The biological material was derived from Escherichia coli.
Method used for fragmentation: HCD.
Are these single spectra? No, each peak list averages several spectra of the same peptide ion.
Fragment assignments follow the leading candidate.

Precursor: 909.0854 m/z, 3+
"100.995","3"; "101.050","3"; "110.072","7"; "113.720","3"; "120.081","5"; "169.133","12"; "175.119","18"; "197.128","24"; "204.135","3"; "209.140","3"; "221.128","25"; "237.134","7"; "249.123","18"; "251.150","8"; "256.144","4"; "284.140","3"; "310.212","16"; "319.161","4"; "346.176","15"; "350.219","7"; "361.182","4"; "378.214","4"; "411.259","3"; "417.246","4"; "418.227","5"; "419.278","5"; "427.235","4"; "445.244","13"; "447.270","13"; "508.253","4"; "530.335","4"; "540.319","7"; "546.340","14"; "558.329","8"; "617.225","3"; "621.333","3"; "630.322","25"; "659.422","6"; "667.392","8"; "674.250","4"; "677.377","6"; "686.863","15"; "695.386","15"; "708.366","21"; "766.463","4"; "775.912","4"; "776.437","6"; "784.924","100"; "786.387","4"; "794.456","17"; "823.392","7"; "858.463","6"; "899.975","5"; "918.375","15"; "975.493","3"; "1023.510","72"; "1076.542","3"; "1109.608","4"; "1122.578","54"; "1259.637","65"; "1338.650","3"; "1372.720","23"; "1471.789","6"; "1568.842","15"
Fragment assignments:
- 204.14: y2 +GK
- 319.16: y3 +D
- 418.23: y4 +V
- 975.49: y9
- 1076.54: y10 +T
- 1338.65: y12 +DF
- 617.23: b5
- 674.25: b6 +G
- 918.38: b8 +PF
- 110.07: Imm-H
- 120.08: Imm-F
Candidates: {"HDSNYGPFPWSVDFTEDSLIVDGK": "fairly high"}
PTMs: none | Formula: C124H173N29O41 | Intensity explained: 7% | Bond coverage: 9 of 23